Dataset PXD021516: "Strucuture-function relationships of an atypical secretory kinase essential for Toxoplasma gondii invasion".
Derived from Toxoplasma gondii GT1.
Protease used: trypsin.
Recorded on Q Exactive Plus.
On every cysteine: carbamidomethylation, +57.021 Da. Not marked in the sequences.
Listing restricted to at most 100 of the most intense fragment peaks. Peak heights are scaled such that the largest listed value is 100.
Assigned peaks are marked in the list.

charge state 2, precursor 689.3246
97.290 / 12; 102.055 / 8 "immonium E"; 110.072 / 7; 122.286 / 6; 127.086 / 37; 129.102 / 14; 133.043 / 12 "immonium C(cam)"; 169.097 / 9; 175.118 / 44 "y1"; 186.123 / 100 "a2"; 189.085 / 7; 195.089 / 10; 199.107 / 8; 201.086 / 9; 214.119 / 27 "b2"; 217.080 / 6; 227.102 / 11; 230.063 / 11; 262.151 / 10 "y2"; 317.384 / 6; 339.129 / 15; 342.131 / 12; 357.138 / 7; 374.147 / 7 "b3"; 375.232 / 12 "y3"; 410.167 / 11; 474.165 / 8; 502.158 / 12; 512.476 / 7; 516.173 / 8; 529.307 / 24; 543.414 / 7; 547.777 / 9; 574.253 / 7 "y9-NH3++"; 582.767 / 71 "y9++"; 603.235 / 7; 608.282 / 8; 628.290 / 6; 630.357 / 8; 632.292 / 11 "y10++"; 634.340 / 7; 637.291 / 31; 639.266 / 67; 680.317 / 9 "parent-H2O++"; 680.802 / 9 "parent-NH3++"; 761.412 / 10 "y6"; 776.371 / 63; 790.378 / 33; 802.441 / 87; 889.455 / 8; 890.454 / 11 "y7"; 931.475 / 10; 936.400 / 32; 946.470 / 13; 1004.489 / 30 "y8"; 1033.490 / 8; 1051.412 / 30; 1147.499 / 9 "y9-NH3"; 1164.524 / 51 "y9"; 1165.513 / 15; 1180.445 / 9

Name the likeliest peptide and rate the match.
NVCNEEKELSR
Assignment confidence: very strong, 99%

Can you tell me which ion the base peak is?
m/z 186.123 corresponds to a2, i.e. the first 2 residues (NV), charge 1+, minus CO.

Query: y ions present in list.
y1, y2, y3, y6, y7, y8, y9 and y10.

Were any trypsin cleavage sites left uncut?
n = 1; after K7.